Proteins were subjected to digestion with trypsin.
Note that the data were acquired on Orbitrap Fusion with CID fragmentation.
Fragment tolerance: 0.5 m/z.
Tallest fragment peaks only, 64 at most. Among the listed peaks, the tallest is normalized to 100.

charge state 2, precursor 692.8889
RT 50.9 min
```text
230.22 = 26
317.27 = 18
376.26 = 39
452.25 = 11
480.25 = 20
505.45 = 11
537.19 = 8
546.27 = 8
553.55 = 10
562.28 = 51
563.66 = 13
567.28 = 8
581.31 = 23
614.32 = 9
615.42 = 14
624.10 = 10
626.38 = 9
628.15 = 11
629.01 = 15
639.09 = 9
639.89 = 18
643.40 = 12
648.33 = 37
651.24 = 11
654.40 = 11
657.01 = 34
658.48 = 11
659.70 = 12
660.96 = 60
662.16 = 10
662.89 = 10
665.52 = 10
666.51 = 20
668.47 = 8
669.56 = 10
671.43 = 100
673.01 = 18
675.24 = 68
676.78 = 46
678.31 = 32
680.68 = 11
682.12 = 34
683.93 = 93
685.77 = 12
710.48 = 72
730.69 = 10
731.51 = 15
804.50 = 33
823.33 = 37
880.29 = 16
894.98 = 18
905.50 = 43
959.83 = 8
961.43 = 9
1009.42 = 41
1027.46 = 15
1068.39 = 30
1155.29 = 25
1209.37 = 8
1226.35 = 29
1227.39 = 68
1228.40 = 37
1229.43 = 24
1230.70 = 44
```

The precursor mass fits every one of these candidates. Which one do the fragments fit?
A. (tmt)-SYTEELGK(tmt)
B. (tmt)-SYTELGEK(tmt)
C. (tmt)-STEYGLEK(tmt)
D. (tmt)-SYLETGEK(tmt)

Candidate B: (tmt)-SYTELGEK(tmt). Looking at matched b and y ions, we get 11 for A, 14 for B, 8 for C and 11 for D.

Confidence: firm
Peaks accounted for: 376.26 [y1]; 505.45 [y2]; 562.28 [y3]; 675.24 [y4]; 804.50 [y5]; 905.50 [y6]; 1068.39 [y7]; 317.27 [b1]; 480.25 [b2]; 581.31 [b3]; 710.48 [b4]; 823.33 [b5]; 880.29 [b6]; 1009.42 [b7]; 452.25 [a2]; 683.93 [precursor-H2O++]